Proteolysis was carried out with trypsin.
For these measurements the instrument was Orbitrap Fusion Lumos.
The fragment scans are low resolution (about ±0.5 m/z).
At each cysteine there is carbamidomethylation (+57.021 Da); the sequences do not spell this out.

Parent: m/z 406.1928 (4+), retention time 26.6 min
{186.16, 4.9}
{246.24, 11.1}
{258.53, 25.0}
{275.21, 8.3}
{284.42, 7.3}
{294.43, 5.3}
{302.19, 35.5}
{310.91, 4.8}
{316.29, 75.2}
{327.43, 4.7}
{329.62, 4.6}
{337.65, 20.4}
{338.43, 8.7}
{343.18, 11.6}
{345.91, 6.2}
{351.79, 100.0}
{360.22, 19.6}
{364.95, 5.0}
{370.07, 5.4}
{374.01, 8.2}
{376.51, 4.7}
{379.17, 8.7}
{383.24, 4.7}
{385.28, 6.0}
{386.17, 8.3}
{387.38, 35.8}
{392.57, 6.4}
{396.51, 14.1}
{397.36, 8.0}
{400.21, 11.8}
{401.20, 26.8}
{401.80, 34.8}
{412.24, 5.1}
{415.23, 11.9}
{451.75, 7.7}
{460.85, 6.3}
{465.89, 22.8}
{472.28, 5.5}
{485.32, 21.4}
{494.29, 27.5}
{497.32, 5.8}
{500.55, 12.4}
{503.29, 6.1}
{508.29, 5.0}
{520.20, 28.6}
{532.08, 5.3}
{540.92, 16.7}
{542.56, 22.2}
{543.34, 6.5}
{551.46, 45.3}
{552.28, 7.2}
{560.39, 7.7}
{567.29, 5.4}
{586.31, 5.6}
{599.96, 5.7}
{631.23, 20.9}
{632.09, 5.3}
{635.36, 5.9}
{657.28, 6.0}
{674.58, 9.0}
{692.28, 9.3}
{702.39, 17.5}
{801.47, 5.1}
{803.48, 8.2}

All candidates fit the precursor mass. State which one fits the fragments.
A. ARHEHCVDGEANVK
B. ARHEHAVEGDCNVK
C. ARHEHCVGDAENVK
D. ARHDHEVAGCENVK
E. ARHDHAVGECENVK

Answer: B

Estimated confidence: 99%
Matched peaks: 246.24 [y2+], 316.29 [b5++], 351.79 [b6++], 360.22 [y3+], 401.20 [b7++], 460.85 [y8++], 465.89 [b8++ or y12+++], 485.32 [b9-H2O++], 494.29 [b4+ or b9++], 520.20 [y4+], 551.46 [b10++], 631.23 [b5+], 632.09 [b5+ 13C], 635.36 [y5+], 692.28 [y6+], 702.39 [b6+], 801.47 [b7+]